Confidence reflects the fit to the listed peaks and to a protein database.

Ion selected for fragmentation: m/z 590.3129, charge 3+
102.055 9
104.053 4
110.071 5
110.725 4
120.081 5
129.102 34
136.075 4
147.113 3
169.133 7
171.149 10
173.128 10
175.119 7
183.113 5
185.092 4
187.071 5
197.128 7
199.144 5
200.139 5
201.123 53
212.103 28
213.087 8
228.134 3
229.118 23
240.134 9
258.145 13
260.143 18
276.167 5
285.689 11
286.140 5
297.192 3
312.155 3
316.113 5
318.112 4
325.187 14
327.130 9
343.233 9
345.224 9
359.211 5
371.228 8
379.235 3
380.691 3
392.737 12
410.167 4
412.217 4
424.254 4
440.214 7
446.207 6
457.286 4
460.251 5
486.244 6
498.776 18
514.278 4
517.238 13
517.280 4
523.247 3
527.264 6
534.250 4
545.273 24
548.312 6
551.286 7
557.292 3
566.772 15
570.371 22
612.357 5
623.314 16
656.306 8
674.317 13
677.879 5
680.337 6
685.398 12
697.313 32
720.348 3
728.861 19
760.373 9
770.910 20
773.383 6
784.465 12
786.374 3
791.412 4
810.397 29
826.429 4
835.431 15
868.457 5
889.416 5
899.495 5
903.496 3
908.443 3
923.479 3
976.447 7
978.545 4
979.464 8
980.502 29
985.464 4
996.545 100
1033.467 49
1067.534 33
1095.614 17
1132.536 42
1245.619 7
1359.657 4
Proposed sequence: VEGEMKVPDVDIRGPK [0.99]
Modified residues: none
Formula: C76H129N21O25S
Calculated mass: 1767.9189 Da
Error: -1.2 ppm
Share of listed intensity explained: 42%
Protein match: Neuroblast differentiation-associated protein AHNAK (AHNAK, Q09666)
Location: 2209-2224
Species: Homo sapiens
Stretches of unproven order: R13-P15
Labelled peaks: Imm-E (102.055), Imm-M (104.053), y1-H2O (129.102), y1 (147.113), a2 (201.123), b2 (229.118), a3 (258.145), y5²⁺ (285.689), b3 (286.140), VPD internal (312.155), EGE internal (316.113), GEM internal (318.112), MKV internal (359.211), y7²⁺ (392.737), GEMK internal (446.207), y4 (457.286), y9²⁺ (498.776), y14³⁺ (514.278), y10²⁺ (548.312), y15³⁺ (557.292), y5 (570.371), y11²⁺ (612.357), b6-H2O (656.306), b6 (674.317), y12²⁺ (677.879), y6 (685.398), y14²⁺ (770.910), b7 (773.383), y7 (784.465), y15-H2O²⁺ (826.429), y15²⁺ (835.431), y8 (899.495), b9 (985.464), y9 (996.545), y10 (1095.614)
Further peaks fit a co-eluting peptide: ISGLIYEETR, charge 2, m/z 590.81; its peaks: y1 (175.119), y2 (276.167), b4 (371.228), y4 (534.250), y5 (697.313), y6 (810.397), y7 (923.479), y8 (980.502), y9 (1067.534)

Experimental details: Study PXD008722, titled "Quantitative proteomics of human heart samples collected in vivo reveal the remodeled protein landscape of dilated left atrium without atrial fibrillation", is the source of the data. Sample organism: Homo sapiens. Conditions of this sample: material: right atrium biopsy; clinical group: mitral valve regurgitation; fraction: 9. Protease: trypsin. Mass spectrometer Q Exactive, fragmentation HCD.